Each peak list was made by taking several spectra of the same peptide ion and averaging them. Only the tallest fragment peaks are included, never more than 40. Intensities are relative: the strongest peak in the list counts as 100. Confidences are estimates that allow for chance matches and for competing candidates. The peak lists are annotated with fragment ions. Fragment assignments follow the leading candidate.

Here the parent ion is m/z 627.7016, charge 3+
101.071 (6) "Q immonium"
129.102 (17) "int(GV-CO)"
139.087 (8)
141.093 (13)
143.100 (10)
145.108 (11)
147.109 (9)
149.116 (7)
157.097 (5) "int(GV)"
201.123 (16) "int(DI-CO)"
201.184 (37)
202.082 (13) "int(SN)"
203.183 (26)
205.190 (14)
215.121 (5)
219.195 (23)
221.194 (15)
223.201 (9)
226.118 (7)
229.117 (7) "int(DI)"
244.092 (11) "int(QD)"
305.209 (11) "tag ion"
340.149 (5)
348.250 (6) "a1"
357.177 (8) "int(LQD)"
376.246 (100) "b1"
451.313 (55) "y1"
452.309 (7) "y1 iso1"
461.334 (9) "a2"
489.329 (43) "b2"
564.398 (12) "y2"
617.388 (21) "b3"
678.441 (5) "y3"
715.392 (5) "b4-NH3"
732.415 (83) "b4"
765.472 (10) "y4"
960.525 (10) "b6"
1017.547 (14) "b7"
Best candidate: [iTRAQ8plex]-ALQDIDGVSNLK[iTRAQ8plex], 0.99
PTMs: an iTRAQ 8-plex tag on the N-terminus and an iTRAQ 8-plex tag on K12
Theoretical neutral mass: 1880.0829 Da
Intensity explained: 70%
Cleavages seen: 10 of 11
Order not fixed by the main ion series: I5-D6

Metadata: Species: Arabidopsis thaliana. Acquired with HCD fragmentation.